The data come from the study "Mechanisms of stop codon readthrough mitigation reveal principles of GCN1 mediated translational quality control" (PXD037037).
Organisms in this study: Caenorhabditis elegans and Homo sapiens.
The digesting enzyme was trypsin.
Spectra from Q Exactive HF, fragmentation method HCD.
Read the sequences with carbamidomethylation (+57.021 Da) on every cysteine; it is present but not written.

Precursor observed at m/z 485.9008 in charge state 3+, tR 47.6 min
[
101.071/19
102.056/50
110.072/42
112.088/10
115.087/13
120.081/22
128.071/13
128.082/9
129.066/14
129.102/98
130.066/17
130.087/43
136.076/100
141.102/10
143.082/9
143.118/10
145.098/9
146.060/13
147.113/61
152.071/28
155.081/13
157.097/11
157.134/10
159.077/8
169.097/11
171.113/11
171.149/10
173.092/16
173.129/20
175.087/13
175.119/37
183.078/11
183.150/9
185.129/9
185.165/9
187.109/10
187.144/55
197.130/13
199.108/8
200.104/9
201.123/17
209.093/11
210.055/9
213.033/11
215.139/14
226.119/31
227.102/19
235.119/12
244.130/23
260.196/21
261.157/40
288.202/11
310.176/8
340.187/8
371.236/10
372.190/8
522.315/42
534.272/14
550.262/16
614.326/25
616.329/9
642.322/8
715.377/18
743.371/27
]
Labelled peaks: 147.11 is y1, 261.16 is y2, 550.26 is y4, 215.14 is b2, 371.24 is b3, 614.33 is b5, 743.37 is b6, 372.19 is b6++, 129.10 is y1-H2O, 130.09 is y1-NH3, 244.13 is y2-NH3, 197.13 is b2-H2O, 187.14 is a2, 715.38 is a6, 102.06 is imm(E), 112.09 is imm(R-NH3), 136.08 is imm(Y)
Candidate: TLRENEYSW[Oxidation]NK - 70%
Neutral mass: 1454.681 Da